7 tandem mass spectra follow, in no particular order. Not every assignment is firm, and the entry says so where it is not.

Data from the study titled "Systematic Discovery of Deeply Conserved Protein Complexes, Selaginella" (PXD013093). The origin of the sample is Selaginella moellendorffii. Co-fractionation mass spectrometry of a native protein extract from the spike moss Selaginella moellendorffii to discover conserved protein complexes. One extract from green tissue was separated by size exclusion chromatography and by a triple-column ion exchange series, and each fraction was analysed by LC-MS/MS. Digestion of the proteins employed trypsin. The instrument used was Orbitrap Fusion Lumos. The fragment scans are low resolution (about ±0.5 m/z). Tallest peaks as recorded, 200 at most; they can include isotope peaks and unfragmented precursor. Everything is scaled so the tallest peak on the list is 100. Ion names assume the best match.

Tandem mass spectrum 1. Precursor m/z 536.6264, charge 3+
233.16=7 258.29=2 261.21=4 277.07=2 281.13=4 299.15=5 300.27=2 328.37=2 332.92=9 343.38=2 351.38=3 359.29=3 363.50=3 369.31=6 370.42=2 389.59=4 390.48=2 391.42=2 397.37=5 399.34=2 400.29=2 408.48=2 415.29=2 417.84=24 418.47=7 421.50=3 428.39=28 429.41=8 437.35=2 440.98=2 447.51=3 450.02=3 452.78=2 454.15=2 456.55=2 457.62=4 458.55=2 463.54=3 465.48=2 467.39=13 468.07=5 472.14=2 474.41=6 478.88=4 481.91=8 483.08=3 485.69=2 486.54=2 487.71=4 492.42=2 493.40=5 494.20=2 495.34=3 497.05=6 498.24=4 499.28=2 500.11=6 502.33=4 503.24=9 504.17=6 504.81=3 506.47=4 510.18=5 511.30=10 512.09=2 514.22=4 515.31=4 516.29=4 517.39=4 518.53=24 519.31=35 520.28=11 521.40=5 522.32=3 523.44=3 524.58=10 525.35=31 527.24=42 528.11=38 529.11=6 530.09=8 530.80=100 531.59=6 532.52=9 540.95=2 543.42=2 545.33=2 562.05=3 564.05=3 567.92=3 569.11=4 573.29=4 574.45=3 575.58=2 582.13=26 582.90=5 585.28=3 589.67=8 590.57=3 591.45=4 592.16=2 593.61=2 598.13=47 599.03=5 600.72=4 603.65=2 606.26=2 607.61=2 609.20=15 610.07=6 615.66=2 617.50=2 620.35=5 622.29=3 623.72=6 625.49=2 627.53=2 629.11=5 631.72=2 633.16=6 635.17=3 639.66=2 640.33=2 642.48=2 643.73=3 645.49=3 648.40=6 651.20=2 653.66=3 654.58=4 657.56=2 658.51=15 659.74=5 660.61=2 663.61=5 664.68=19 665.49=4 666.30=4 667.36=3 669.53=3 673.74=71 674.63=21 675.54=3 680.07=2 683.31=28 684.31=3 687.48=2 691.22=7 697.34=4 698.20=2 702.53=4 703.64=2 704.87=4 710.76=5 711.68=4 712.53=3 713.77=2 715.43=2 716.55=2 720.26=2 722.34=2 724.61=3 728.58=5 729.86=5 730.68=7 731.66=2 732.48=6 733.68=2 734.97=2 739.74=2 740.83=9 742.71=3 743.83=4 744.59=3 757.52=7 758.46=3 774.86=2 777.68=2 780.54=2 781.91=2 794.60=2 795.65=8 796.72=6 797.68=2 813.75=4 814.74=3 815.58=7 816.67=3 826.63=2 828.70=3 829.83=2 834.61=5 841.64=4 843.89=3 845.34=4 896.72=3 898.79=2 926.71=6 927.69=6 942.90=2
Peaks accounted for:
ion	m/z
y6(2+)	332.92
y8(2+)	417.84
y4	428.39
y4 iso1	429.41
y9(2+)	467.39
b5-NH3	511.30
y5	527.24
p-H2O(3+)	530.80
b10-H2O(2+) or y10-NH3(2+)	532.52
y11(2+)	598.13
y13(2+)	683.31
y14(2+)	740.83
Rank 1: QDGLNFVGLHVPVGR (99%)
Modified residues: none
Elemental formula: C72H114N22O20
Residues the ladder does not order: G3-L4, N5-F6, G8-L9, P12-R15

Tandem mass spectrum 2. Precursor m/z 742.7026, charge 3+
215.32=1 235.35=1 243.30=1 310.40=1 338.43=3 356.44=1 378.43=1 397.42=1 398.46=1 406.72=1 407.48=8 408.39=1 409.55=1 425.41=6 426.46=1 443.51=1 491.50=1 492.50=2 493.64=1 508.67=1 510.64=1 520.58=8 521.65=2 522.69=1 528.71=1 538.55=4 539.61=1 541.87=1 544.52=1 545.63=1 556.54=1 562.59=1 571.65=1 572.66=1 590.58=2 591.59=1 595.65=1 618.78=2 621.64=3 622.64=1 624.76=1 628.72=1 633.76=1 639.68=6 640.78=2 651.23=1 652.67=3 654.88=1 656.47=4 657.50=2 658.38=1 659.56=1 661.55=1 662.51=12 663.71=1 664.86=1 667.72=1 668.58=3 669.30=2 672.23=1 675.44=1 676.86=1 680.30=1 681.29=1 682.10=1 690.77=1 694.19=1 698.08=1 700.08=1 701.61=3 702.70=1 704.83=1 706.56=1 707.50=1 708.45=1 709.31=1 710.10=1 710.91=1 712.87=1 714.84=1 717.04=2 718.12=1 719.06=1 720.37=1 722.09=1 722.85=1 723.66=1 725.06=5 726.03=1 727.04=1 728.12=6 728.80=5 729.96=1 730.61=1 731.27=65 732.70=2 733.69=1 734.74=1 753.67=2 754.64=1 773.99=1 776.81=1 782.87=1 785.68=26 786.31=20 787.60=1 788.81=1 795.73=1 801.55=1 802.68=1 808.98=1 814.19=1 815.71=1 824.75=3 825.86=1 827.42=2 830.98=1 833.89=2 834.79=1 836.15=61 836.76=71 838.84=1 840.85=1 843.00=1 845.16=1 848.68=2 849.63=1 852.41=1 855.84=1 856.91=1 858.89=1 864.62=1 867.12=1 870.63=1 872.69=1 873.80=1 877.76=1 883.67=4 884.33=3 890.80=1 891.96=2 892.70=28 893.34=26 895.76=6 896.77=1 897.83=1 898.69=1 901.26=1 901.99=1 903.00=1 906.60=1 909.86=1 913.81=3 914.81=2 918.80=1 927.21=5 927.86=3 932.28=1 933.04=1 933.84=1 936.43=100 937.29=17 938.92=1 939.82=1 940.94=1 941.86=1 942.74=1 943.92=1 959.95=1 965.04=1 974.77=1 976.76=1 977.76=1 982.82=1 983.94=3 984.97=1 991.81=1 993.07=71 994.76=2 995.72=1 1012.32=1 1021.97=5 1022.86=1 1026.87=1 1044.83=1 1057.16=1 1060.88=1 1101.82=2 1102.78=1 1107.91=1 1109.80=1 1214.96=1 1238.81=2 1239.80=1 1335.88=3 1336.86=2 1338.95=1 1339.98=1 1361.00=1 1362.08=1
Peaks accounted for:
ion	m/z
y11(2+)	668.58
y13(2+)	785.68
y14(2+)	836.15
y15(2+)	892.70
y16(2+)	936.43
Rank 1: ELLSLTPHPEGGFFYESFR (98%)
Modified residues: none
Elemental formula: C105H148N24O30
Residues the ladder does not order: E1-L3, P7-H8, P9-R19

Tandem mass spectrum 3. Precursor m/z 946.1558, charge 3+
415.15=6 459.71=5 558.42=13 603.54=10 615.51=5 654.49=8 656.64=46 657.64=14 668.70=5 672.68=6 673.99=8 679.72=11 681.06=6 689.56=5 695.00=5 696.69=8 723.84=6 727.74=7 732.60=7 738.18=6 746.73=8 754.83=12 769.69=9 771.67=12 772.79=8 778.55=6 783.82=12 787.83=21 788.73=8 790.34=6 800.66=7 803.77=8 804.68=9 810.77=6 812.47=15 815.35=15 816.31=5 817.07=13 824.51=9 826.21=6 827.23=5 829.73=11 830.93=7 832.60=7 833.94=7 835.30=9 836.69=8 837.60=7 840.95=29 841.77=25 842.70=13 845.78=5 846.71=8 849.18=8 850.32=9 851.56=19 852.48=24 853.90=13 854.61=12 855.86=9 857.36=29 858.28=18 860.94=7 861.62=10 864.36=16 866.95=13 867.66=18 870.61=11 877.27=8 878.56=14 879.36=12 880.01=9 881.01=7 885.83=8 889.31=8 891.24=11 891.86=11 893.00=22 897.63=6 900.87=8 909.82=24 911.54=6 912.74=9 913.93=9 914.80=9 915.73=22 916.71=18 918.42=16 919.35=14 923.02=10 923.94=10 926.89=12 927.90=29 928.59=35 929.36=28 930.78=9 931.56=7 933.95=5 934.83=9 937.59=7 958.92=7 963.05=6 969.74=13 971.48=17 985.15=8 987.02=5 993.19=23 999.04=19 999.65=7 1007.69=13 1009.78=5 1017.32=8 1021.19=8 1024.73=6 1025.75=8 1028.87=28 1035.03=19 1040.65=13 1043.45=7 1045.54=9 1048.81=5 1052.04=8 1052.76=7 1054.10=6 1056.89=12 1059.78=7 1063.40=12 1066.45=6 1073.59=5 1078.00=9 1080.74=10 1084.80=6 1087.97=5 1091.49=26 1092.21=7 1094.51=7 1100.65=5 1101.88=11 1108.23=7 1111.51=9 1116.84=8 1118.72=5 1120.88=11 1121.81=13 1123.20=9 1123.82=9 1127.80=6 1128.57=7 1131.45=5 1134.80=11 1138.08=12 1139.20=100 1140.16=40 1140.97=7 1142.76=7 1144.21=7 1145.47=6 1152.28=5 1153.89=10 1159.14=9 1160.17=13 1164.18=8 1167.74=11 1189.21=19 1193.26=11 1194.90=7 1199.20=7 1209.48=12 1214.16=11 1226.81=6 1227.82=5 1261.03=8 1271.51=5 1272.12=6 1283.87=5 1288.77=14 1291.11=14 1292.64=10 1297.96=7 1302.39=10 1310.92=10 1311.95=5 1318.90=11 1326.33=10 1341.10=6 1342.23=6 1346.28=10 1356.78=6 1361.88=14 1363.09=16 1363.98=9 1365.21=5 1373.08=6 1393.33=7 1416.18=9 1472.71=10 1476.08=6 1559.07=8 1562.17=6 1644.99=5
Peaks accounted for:
ion	m/z
y6	656.64
y6 iso1	657.64
y9	969.74
b18(2+)	999.04
Rank 1: DAPIFQVADYGLAMDLFEALPELVAK (90%)
Modified residues: none
Elemental formula: C132H202N28O39S
Residues the ladder does not order: D1-F17, A19-L20, P21-K26

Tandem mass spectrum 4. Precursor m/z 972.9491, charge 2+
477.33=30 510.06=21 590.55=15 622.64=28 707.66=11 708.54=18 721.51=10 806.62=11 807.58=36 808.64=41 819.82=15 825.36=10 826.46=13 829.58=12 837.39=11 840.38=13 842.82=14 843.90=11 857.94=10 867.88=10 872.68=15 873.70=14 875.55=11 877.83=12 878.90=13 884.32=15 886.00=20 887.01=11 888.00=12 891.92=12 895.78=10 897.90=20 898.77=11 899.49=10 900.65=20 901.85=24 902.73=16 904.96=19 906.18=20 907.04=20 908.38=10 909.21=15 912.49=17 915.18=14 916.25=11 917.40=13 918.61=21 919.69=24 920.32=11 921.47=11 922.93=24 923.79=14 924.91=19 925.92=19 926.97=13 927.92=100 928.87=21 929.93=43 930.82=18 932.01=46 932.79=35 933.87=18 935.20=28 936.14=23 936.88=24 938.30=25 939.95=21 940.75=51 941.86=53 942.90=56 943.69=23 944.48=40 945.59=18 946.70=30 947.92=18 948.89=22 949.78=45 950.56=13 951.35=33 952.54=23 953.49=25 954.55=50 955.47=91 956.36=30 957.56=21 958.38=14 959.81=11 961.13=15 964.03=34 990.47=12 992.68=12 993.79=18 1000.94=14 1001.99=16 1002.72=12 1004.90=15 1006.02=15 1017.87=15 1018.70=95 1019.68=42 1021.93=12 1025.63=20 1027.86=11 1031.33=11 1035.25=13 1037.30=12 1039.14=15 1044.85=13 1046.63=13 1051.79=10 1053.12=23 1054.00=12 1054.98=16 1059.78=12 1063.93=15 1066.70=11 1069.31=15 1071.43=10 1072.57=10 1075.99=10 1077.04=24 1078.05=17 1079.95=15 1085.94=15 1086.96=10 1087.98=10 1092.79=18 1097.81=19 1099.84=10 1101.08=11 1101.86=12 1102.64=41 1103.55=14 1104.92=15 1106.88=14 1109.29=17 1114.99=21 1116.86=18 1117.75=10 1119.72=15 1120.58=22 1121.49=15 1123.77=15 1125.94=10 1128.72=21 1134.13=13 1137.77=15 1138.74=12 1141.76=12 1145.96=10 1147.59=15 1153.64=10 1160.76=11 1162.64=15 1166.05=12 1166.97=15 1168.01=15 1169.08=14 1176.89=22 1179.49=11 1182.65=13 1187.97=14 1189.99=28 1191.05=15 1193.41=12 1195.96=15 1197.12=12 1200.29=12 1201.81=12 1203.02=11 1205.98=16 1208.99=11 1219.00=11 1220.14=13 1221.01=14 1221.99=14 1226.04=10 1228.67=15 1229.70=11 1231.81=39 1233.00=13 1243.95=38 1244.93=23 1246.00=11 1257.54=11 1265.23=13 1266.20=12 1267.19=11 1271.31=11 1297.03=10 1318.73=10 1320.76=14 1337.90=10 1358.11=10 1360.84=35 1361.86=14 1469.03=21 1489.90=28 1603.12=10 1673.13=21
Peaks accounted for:
ion	m/z
y4	477.33
y5	590.55
y6	721.51
y7	808.64
b7-NH3	826.46
y8	955.47
y8 iso1	956.36
p-H2O(2+)	964.03
y9	1102.64
y9 iso1	1103.55
b9-H2O	1119.72
b9	1137.77
b9 iso1	1138.74
y10	1231.81
y10 iso1	1233.00
y11	1360.84
y11 iso1	1361.86
y12	1489.90
Rank 1: QTLLEEEFM(ox)SMISNEK (80%); else QTLLEEEFMSM(ox)ISNEK (10%)
The doubt is over which residue is modified.

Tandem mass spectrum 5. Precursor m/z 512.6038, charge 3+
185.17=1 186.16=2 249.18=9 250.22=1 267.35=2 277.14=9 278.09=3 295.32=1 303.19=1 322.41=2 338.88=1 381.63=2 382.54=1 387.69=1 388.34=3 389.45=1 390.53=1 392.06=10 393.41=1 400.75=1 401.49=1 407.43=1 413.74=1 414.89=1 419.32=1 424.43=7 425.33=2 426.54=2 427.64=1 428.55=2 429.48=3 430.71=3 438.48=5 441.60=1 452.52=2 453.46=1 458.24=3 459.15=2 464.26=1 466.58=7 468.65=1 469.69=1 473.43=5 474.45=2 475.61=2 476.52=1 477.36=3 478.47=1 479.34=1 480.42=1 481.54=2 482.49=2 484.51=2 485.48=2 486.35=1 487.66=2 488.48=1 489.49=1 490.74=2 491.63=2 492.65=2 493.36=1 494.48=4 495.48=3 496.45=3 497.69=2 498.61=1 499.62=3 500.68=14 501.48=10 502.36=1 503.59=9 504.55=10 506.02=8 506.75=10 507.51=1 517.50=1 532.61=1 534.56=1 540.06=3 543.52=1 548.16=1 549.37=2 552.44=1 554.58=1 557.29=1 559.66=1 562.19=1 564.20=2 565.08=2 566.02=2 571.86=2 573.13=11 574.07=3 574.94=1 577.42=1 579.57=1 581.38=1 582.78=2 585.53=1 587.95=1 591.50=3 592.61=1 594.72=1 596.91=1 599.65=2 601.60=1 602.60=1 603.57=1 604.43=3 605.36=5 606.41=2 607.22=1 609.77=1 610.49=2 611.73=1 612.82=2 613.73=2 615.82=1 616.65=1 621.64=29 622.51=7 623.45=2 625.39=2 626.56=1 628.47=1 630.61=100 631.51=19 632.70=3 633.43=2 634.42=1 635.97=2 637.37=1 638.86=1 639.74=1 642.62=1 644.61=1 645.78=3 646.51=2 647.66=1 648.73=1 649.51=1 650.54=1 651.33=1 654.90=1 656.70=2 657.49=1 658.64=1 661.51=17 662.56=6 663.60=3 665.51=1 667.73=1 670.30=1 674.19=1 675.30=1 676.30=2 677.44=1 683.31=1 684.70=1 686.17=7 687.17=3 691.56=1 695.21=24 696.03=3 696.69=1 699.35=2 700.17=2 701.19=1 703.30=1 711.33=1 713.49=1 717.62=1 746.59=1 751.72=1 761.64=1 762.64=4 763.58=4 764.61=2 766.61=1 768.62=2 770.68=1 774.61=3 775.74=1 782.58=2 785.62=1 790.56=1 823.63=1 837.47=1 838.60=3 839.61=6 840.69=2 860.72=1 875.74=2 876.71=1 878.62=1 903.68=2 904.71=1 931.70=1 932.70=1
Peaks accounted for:
ion	m/z
a2	249.18
b2	277.14
y4	388.34
y4 iso1	389.45
b3	392.06
b7(2+)	438.48
p-H2O(3+)	506.75
y11(2+)	573.13
y6	604.43
y12-H2O(2+)	621.64
y12(2+)	630.61
y7	661.51
y7 iso1	662.56
y13(2+)	695.21
y8	774.61
y8 iso1	775.74
Rank 1: FEDLKELGSEAAVK (99%)
Modified residues: none
Elemental formula: C68H110N16O24
Residues the ladder does not order: L4-E6, S9-E10, A11-K14

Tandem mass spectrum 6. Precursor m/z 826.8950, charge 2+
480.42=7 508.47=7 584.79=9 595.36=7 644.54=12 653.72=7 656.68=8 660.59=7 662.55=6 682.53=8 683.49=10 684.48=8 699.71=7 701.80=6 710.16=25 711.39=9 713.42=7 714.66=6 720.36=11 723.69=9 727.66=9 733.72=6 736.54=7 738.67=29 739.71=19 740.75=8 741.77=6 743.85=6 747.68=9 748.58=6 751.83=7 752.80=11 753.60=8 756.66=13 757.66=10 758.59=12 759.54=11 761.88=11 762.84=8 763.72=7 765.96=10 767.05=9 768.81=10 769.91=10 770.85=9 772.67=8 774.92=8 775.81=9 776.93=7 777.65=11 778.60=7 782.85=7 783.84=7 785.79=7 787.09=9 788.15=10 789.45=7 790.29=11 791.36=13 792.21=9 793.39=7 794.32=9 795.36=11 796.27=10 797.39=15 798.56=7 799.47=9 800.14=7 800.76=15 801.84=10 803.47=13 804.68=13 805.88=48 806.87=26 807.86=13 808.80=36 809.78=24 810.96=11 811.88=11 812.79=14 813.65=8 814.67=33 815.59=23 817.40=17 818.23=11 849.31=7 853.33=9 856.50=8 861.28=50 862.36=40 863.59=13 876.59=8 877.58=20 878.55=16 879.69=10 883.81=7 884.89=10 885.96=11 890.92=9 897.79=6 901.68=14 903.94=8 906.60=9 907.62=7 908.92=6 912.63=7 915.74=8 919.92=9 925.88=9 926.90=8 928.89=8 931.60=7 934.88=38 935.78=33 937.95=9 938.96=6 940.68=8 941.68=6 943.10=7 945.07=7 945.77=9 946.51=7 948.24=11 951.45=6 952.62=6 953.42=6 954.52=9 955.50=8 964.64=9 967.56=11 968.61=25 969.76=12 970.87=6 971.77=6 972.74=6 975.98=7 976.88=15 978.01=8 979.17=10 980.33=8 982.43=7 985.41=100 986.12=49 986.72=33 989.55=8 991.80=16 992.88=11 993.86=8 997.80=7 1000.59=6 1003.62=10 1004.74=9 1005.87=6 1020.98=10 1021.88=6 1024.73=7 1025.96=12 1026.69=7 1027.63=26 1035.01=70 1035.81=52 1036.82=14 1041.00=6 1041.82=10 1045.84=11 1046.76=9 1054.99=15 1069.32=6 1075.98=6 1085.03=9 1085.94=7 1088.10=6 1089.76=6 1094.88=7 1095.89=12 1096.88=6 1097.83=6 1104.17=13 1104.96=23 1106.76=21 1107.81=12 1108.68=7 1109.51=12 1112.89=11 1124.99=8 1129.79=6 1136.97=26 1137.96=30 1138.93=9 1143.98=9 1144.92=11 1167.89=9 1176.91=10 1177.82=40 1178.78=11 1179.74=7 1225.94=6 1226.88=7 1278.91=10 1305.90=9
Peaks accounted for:
ion	m/z
b6-H2O	644.54
y5	660.59
b6	662.55
y6	747.68
b8	906.60
b8 iso1	907.62
y8	991.80
y8 iso1	992.88
y9	1106.76
y9 iso1	1107.81
y10	1177.82
y10 iso1	1178.78
y11	1305.90
Rank 1: SFLQADEDSWVVEK (90%)
Modified residues: none
Elemental formula: C74H109N17O26
Residues the ladder does not order: S1-L3, E7-D8, W10-K14

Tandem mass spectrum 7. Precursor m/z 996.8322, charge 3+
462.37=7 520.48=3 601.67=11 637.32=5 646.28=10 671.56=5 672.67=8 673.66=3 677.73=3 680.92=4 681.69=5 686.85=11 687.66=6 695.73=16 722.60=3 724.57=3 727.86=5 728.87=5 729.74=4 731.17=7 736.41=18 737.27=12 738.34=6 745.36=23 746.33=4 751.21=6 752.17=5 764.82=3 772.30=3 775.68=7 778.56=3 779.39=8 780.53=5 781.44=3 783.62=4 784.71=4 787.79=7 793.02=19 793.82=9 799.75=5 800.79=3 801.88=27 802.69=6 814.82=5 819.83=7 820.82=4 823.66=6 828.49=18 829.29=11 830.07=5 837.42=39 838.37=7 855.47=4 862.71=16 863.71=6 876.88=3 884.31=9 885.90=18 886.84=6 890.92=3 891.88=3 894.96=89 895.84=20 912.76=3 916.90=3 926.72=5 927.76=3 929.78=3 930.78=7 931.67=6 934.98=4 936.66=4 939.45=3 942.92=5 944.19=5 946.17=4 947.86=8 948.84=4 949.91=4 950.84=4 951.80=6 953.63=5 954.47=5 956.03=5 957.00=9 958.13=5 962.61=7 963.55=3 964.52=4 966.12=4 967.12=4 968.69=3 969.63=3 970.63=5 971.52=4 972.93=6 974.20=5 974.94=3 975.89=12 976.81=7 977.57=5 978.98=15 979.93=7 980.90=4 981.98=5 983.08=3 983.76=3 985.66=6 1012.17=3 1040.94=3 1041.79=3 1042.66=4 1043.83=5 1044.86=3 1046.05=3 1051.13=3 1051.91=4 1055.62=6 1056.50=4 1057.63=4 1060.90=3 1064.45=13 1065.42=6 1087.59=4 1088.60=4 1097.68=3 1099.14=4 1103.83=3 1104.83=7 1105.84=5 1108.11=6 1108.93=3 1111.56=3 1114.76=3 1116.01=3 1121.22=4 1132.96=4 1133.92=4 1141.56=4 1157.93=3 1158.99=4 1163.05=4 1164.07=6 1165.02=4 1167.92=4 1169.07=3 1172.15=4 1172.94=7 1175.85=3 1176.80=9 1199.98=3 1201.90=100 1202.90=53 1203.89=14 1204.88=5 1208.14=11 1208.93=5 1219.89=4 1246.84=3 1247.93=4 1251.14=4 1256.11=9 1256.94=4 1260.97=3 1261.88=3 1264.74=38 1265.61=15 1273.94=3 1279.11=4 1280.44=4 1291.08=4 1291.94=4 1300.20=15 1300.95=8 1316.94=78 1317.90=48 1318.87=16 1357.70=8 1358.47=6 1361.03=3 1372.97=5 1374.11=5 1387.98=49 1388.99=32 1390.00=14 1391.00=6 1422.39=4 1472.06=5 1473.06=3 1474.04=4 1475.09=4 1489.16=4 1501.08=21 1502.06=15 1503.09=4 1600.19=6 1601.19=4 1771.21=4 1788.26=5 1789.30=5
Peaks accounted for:
ion	m/z
y11(2+)	601.67
b12(2+)	646.28
b13(2+)	695.73
b14(2+)	745.36
y7	775.68
b15(2+)	801.88
b16(2+)	837.42
y8	862.71
y8 iso1	863.71
b17-H2O(2+)	885.90
y9	975.89
y9 iso1	976.81
b10	1060.90
b20(2+)	1064.45
y10	1104.83
y10 iso1	1105.84
b11	1175.85
y11	1201.90
y11 iso1	1202.90
y24(2+)	1256.11
y12	1316.94
y12 iso1	1317.90
y13	1387.98
y13 iso1	1388.99
y14	1501.08
y14 iso1	1502.06
Rank 1: QNVHTNGPVLDDVVLADPEISEAIADEK (99%)
Modified residues: none
Elemental formula: C128H206N34O48
Residues the ladder does not order: Q1-H4, T5-L10, E22-K28